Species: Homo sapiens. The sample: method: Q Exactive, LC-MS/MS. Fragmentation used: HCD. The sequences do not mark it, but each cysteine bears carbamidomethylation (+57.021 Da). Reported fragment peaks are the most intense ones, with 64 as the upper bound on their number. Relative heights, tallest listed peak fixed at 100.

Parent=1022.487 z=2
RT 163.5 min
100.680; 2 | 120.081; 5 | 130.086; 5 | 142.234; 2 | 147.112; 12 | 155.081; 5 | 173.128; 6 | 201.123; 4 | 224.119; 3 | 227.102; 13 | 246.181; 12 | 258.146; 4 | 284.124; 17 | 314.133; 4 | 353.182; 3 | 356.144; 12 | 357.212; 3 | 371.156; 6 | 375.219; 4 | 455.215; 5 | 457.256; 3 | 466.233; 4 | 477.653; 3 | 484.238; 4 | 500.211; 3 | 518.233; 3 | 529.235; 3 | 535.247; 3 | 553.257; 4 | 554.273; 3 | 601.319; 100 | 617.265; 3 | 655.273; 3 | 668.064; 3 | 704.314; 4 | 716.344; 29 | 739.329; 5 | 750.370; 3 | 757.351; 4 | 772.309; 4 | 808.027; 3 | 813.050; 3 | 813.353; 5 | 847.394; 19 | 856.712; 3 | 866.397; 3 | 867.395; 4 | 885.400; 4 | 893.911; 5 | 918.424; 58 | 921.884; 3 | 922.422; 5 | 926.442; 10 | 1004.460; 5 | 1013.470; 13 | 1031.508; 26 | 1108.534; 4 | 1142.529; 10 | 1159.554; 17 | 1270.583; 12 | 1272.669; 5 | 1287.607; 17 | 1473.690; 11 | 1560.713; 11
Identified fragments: 147.112 [y1 +K], 246.181 [y2 +V], 375.219 [y3 +E], 601.319 [y5 +PE], 716.344 [y6 +D], 847.394 [y7 +M], 918.424 [y8 +A], 1031.508 [y9 +I], 1159.554 [y10 +Q], 1287.607 [y11 +Q], 1473.690 [y12 +W], 1560.713 [y13 +S], 893.911 [y15(2+) +PE], 922.422 [y16(2+) +G], 201.123 [b2 +SL], 258.146 [b3 +G], 484.238 [b5 +PE], 757.351 [b7 +SW], 885.400 [b8 +Q], 1013.470 [b9 +Q], 130.086 [y1-17], 357.212 [y3-18], 1142.529 [y10-17], 1270.583 [y11-17], 466.233 [b5-18], 553.257 [b6-18], 739.329 [b7-18], 867.395 [b8-18], 1108.534 [b10-18], 173.128 [a2], 155.081 [internal GP], 227.102 [internal PE], 284.124 [internal GPE], 314.133 [internal PES], 356.144 [internal PEE], 371.156 [internal GPES], 455.215 [internal PEEV], 500.211 [internal PESW]
Best hit: SLGPESWQQIAMDPEEVK
Certainty: 99%
Modified residues: none | Calculated monoisotopic mass: 2042.9619 Da | Bond coverage: 14 of 17